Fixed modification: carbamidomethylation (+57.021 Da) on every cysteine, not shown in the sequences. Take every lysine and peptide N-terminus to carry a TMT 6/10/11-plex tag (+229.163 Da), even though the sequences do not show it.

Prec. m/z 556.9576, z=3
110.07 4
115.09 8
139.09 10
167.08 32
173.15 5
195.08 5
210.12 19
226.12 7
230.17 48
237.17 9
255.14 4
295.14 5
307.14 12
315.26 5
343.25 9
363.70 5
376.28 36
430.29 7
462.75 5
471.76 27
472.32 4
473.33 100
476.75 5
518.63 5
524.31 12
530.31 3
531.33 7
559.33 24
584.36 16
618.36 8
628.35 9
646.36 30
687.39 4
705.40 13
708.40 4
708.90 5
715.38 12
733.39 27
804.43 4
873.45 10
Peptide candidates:
1. LSESSAS[+79.9663]PQPK - high, 99%
Modified residues: phosphorylation on S7
Mass error: -1.6 ppm
Matched intensity: 68%
Bond coverage: 8 of 10
Protein: MSL complex subunit 3 (MSL3, Q8N5Y2)
Position in protein: 361-371
Species: Homo sapiens
Neutral mass: 1667.851 Da
Order taken from the database: S7-Q9
Annotation: 226.12 [int(PQ)]; 230.17 [whole tag]; 237.17 [y2++]; 315.26 [a1]; 343.25 [b1]; 376.28 [y1]; 430.29 [b2]; 473.33 [y2]; 531.33 [a3]; 559.33 [b3]; 584.36 [y3-NH3]; 618.36 [a4]; 628.35 [b4-H2O]; 646.36 [b4]; 705.40 [a5]; 715.38 [b5-H2O]; 733.39 [b5]; 804.43 [b6]; 873.45 [b7-H3PO4]

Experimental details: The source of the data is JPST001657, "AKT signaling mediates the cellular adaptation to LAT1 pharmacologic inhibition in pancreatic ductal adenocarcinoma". Taxonomy: Homo sapiens. For digestion, trypsin was used. The data come from Q Exactive.